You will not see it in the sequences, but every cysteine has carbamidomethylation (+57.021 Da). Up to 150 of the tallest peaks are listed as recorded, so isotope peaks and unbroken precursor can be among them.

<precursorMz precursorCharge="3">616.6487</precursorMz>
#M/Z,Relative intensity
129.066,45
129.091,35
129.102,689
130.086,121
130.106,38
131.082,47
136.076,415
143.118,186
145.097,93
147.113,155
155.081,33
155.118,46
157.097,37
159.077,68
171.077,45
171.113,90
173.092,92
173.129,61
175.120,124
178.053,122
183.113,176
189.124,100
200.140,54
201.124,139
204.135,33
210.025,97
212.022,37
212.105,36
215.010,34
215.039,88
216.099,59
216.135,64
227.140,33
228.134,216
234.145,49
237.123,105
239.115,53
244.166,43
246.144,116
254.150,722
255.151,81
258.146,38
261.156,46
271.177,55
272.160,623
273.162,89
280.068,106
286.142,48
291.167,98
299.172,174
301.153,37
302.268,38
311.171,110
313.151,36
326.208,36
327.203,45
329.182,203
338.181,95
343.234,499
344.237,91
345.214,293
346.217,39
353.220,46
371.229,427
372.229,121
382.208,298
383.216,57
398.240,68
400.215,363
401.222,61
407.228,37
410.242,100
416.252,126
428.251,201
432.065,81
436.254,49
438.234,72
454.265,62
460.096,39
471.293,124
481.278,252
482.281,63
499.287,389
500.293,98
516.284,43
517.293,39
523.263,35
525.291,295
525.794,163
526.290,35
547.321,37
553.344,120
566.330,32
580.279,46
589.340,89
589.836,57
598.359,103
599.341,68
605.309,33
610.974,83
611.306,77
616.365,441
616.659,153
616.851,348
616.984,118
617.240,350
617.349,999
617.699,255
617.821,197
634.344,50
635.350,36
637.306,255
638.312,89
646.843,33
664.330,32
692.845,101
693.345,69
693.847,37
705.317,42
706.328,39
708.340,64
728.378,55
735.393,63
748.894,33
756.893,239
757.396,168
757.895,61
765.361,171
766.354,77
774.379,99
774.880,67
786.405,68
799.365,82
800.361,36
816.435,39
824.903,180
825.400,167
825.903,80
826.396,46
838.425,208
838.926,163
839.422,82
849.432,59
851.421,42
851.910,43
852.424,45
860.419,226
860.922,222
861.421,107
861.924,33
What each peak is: 147.113: y(1), 234.145: y(2), 291.167: y(3), 438.234: y(4), 525.291: y(9) 2+, 664.330: y(11) 2+, 692.845: y(12) 2+, 774.379: y(13) 2+, 824.903: y(14) 2+, 860.419: y(15) 2+, 200.140: b(2), 799.365: b(7), 851.421: b(15) 2+, 129.102: y(1)-H2O, 130.086: y(1)-NH3, 216.135: y(2)-H2O, 516.284: y(9)-H2O 2+, 851.910: y(15)-NH3 2+, 183.113: b(2)-NH3, 610.974: precursor-NH3 3+, 136.076: immonium Y, 130.106: y(1)-H2O isotope, 525.794: y(9) 2+ isotope, 611.306: precursor-NH3 3+ isotope, 693.345: y(12) 2+ isotope, 693.847: y(12) 2+ 2nd isotope, 774.880: y(13) 2+ isotope, 800.361: b(7) isotope, 825.400: y(14) 2+ isotope, 825.903: y(14) 2+ 2nd isotope, 860.922: y(15) 2+ isotope, 861.421: y(15) 2+ 2nd isotope, 861.924: y(15) 2+ 3rd isotope
Possible peptides:
- KATYGYDQRVEVFGSK [confident]
Monoisotopic mass: 1846.9214 Da
Precursor error: +1.6 ppm
Explained intensity: 22%
Bond coverage: 10 of 15
Protein: Inositol 2-dehydrogenase (Esi_0022_0162, D8LIK6)
Protein positions: 234-249
Species: Ectocarpus siliculosus
Observed mass: 1846.924 Da
Residues whose order the peaks leave open: Y6-D7, Q8-V12

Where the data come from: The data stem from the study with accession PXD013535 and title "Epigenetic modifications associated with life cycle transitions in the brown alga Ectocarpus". The biological source of the sample is Ectocarpus siliculosus. Conditions of this sample: strain: Ec32; material: histones from isolated nuclei; extract: acid-extracted histones, SDS-PAGE gel band, protease digest. Cleavage enzyme: trypsin. Instrument: Q Exactive HF-X; fragmentation: HCD.